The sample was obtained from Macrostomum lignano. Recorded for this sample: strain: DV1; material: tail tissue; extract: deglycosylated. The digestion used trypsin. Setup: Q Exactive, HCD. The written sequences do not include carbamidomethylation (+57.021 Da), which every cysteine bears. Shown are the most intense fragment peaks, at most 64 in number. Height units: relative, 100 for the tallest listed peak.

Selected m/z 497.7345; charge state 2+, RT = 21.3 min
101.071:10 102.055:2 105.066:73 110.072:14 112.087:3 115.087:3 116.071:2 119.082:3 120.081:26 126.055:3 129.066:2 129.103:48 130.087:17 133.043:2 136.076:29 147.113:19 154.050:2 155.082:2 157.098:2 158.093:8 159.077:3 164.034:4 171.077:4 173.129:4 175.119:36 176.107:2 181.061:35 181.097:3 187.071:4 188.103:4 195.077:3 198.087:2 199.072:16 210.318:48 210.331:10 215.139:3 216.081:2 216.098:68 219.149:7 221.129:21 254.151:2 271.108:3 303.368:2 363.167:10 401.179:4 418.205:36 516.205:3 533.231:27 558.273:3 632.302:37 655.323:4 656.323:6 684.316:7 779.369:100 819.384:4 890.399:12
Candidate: SQFVDNER, 99%
Modified residues: none; Mass error: +2.9 ppm; Cleavages seen: 5 of 7; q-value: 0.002; Stretches of unproven order: S1-Q2, N6-E7
Ion assignments:
imm Q	101.07
imm E	102.06
imm R-NH3	112.09
imm F	120.08
y1-NH3	158.09
y1	175.12
a2	188.10
b2-H2O	198.09
b2-NH3	199.07
b2	216.10
b3	363.17
y3-NH3	401.18
y3	418.21
y4-NH3	516.21
y4	533.23
y5	632.30
y6	779.37
y7-NH3	890.40